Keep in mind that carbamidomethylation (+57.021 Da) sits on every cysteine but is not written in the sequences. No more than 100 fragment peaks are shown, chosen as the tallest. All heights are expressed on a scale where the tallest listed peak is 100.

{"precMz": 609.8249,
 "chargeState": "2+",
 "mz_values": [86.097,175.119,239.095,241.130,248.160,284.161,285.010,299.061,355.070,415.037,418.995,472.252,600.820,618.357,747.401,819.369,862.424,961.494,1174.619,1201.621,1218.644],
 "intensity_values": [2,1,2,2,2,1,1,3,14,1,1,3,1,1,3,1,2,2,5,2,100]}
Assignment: TRVDEVSLSGR, probability 0.90
Monoisotopic mass: 1217.6364 Da; Precursor mass error: -1.0 ppm; Bond coverage: 5 of 10; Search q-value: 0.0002; Protein match: DNA gyrase subunit A (gyrA, P48372); Residues: 851-861; Species: Pseudomonas aeruginosa; Observed mass: 1217.635 Da
Annotation:
imm. L/I: 86.10
y1: 175.12
b2-17: 241.13
b4: 472.25
precursor-18^2: 600.82
y6: 618.36
y7: 747.40
y8: 862.42
y9: 961.49
precursor: 1218.64

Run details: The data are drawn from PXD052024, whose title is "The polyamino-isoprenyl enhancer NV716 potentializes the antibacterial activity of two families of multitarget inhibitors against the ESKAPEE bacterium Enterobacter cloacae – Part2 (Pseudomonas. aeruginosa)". Biological source: Pseudomonas aeruginosa BWHPSA046. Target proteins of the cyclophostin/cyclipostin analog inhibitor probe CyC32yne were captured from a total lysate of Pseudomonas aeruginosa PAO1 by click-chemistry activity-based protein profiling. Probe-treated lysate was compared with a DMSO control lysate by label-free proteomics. Conditions of this sample: strain: PAO1; material: total cell lysate; extract: streptavidin enrichment of desthiobiotin-clicked proteins. The protein sample was treated with trypsin for digestion. The spectra were recorded on Q Exactive Plus. Fragment m/z values are singly charged equivalents where a charge could be assigned, and as recorded otherwise.